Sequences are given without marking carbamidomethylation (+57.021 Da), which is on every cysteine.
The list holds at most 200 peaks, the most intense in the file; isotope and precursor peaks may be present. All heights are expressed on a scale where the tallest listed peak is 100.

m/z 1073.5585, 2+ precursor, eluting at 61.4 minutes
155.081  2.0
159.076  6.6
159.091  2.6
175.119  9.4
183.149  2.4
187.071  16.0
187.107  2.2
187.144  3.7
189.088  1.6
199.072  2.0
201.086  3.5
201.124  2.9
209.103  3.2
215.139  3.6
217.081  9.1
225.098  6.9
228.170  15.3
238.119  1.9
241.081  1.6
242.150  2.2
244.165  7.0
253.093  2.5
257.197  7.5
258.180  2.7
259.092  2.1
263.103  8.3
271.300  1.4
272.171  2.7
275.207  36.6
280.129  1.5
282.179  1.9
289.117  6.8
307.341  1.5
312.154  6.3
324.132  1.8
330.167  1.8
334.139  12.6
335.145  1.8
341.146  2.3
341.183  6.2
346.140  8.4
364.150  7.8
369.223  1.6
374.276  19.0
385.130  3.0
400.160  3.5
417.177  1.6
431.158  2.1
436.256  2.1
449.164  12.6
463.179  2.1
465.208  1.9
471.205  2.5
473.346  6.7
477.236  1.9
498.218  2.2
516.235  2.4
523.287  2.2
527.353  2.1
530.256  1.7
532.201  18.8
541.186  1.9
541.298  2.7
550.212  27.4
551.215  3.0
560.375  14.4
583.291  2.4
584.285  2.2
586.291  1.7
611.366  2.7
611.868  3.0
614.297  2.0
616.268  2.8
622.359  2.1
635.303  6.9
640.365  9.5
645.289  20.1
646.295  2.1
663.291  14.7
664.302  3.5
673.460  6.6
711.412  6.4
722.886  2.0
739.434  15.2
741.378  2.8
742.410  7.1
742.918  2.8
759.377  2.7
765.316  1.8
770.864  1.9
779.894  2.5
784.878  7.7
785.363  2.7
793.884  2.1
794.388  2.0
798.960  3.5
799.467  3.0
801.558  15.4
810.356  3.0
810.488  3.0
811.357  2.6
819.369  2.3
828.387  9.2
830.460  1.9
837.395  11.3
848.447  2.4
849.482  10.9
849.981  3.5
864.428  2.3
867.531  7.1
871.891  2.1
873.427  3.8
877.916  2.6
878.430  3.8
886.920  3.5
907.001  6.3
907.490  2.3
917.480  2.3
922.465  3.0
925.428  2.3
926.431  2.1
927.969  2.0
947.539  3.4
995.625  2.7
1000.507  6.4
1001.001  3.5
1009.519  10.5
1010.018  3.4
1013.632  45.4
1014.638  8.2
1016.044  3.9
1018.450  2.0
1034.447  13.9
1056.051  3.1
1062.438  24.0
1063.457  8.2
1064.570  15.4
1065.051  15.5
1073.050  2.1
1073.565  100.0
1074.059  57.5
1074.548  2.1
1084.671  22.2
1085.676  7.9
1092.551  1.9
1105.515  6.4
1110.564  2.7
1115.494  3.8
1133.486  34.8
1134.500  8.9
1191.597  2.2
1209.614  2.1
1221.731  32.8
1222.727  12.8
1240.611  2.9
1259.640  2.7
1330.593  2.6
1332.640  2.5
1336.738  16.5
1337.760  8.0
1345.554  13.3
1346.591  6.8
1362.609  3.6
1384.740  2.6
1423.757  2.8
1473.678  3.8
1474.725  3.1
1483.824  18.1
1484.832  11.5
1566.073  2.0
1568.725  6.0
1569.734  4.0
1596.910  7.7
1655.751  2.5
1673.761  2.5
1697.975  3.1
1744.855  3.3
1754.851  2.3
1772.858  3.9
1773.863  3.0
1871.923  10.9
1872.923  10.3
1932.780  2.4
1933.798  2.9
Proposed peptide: DAFDTLFDHAPDKLSVVKK
Conf.: 99%
Alternatives: none
Calculated monoisotopic mass: 2145.1106 Da; Error: -3.8 ppm; Organism: Homo sapiens; Measured neutral mass: 2145.102 Da; Order not fixed by the main ion series: P11-D12
Interpreted peaks: 1073.57 prec++, 1074.06 prec++ iso1, 1013.63 y_9, 275.21 y_2, 1133.49 b_10, 1221.73 y_11, 550.21 b_5, 1062.44 b_9, 1084.67 y_10, 645.29 b_6-H2O, 374.28 y_3, 532.20 b_5-H2O, 1483.82 y_13, 1336.74 y_12, 187.07 b_2, 1065.05 prec-NH3++, 801.56 y_7, 1064.57 prec-H2O++, 228.17 internal VK, 663.29 b_6, 560.38 y_5, 1345.55 b_12, 1222.73 y_11 iso1, 334.14 b_3, 449.16 b_4, 1484.83 y_13 iso1, 837.40 b_15++, 849.48 y_15++, 1871.92 b_17, 1872.92 b_17 iso1, 640.37 internal PDKLSV, 828.39 b_15-H2O++, 217.08 internal DT, 346.14 internal FDT-H2O, 263.10 internal FD, 1014.64 y_9 iso1, 1085.68 y_10 iso1, 364.15 internal FDT, 784.88 b_14-H2O++, 1596.91 y_14, 257.20 y_2-H2O, 742.41 y_13++, 635.30 a_6, 225.10 internal DH-CO, 473.35 y_4, 673.46 y_6, 159.08 a_2, 1000.51 b_18++, 312.15 internal DTL-H2O, 907.00 y_16++, 341.18 internal PDK, 1568.73 b_14-H2O, 1569.73 b_14-H2O iso1, 1772.86 b_16, 1016.04 y_18++, 878.43 b_16-NH3++, 1115.49 b_10-H2O, 1473.68 b_13, 187.14 internal TL-CO, 215.14 internal TL, 1001.00 b_18++ iso1, 849.98 y_15++ iso1, 798.96 y_14++, 400.16 internal FDH, 886.92 b_16++, 1744.86 a_16, 209.10 internal HA, 1697.98 y_15, 810.36 b_7, 1773.86 b_16 iso1, 611.87 y_11++ iso1, 551.22 b_5 iso1, 799.47 y_14++ iso1, 201.12 internal LS, 742.92 y_13++ iso1, 785.36 b_14-NH3++, 541.30 internal PDKLS, 611.37 y_11++, 995.63 y_9-H2O, 258.18 y_2-NH3, 877.92 b_16-H2O++, 811.36 b_7 iso1, 253.09 internal DH, 1655.75 b_15-H2O, 1673.76 b_15, 1754.85 b_16-H2O, 187.11 internal SV, 431.16 b_4-H2O, 793.88 b_14++, 646.30 b_6-H2O iso1, 794.39 b_14++ iso1, 199.07 internal DT-H2O, 477.24 internal FDTL, 324.13 internal DHA, 330.17 internal DTL, 335.15 b_3 iso1, 189.09 internal DT-CO

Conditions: The sample comes from Homo sapiens. Conditions of this sample: clinical group: rheumatoid arthritis; material: CD56+ NK cells; treatment: tocilizumab; time: 4 months; method: LC-MS/MS Q Exactive. The protease used was trypsin. Peptides were fragmented with HCD.